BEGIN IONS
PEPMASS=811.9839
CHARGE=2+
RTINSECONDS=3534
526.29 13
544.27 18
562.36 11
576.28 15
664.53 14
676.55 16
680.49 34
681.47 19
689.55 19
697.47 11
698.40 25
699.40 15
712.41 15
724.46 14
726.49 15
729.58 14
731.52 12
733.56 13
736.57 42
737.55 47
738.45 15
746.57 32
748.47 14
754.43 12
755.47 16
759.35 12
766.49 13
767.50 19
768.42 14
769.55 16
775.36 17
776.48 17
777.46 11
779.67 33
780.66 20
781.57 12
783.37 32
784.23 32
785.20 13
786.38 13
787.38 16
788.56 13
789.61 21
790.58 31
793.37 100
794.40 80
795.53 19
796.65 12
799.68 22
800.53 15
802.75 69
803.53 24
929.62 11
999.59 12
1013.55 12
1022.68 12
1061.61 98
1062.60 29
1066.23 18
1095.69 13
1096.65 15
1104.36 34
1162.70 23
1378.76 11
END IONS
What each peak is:
| m/z | ion |
|---|---|
| 1061.61 | y10 |
| 1162.70 | y11 |
| 562.36 | b5 |
| 999.59 | b10 |
| 1378.76 | b13 |
| 746.57 | b14(2+) |
| 544.27 | b5-H2O |
| 698.40 | b7-H2O |
| 802.75 | precursor-H2O(2+) |
| 1062.60 | y10 M+1 |
Candidates, best first:
- VFTLTPGLAVHLEIL	85%
- anything else	15%
Mods: none; Calculated mass: 1621.9443 Da; Precursor error: +5.5 ppm; Cleavages seen: 5 of 14; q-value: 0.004; Precursor neutral mass: 1621.953 Da; Termini: one end was not made by the enzyme

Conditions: Spectra from Orbitrap Fusion ETD, fragmentation method CID. Low-resolution MS/MS; allow 0.5 m/z on fragment masses. These are synthetic peptides, not a digest.